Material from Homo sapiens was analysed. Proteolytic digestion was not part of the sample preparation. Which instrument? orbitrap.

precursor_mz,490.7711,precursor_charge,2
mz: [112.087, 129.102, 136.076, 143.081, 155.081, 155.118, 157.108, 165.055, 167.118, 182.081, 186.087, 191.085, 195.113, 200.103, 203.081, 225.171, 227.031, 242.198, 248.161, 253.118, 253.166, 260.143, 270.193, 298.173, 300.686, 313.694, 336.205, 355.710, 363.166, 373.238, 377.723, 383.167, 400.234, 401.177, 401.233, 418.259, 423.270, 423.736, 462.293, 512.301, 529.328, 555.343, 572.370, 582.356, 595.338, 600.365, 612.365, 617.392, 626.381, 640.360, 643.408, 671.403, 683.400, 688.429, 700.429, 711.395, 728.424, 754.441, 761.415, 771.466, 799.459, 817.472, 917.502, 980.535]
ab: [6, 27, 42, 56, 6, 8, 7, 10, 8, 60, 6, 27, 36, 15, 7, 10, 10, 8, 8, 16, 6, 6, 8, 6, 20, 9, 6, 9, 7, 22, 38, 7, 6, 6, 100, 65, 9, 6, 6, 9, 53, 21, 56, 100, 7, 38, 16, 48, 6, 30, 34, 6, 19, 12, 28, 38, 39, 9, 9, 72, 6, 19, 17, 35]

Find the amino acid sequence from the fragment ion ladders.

For precursor m/z 490.7711 and charge 2+: neutral mass 979.528 Da.

The b series is read from the N-terminus and starts from a proton (1.007):
b2 270.193: +269.186 = perhaps L/I + R (order unknown)
b3 401.233: +131.040 = M
b4 529.328: +128.095 = K
b5 600.365: +71.037 = A
b6 728.424: +128.059 = Q
b7 799.459: +71.035 = A
Mass difference, last b ion to MH+ minus H2O: 163.07 = Y

The steps fix [gap 269.186]MKAQAY, where a mass stands for residues that they leave open.

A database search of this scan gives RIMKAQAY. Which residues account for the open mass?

269.186: RI, 269.185 by calculation
Total: 979.527 Da calculated, 979.528 Da from the precursor.

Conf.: 0.99
What each peak is:
R-NH3 immonium	112.087
Y immonium	136.076
y1	182.081
AQ internal	200.103
a2	242.198
y2	253.118
b2-NH3	253.166
MK internal	260.143
b2	270.193
b5²⁺	300.686
b6-H2O²⁺	355.710
y3-H2O	363.166
a3	373.238
b7²⁺	400.234
b3	401.233
b4-NH3	512.301
b4	529.328
a5	572.370
b5-H2O	582.356
b5	600.365
a6	700.429
b6-NH3	711.395
b6	728.424
a7	771.466
b7	799.459
parent	980.535